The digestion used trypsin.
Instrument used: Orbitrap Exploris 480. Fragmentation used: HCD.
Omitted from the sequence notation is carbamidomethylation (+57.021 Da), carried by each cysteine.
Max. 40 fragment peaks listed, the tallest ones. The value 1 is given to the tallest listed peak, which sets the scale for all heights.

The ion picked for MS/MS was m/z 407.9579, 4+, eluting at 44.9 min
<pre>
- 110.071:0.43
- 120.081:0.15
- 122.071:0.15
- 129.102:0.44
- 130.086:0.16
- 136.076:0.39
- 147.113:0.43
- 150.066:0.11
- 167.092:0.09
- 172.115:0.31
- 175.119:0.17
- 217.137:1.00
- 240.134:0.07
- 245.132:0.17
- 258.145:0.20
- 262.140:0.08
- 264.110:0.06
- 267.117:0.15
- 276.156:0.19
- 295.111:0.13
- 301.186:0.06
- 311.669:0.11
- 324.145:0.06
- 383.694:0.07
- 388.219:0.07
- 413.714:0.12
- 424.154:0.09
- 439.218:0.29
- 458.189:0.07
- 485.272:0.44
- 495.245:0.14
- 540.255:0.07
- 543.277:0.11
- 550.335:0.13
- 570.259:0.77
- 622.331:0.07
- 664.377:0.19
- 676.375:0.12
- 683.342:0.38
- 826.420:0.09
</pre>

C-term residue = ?
It is lysine (K).

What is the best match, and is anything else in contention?
LKEDGPYGFHPSGPK, 0.99

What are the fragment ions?
485.272 -> y5+, 129.102 -> y1-H2O+, 147.113 -> y1+, 110.071 -> imm(H), 136.076 -> imm(Y), 130.086 -> y1-NH3+, 120.081 -> imm(F), 495.245 -> y9++, 413.714 -> y8++, 543.277 -> b5+, 311.669 -> y6++, 826.420 -> y8+, 388.219 -> y4+, 622.331 -> y6+, 301.186 -> y3+

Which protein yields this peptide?
AMMECR1 domain-containing protein (Q6EXA5), residues 171 to 185 (other genes whose proteins hold it: 1).

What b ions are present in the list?
b5.

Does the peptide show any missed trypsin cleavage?
1, namely after K2.

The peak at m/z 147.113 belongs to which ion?
m/z 147.113: y1+, the last residue (K), charge 1+.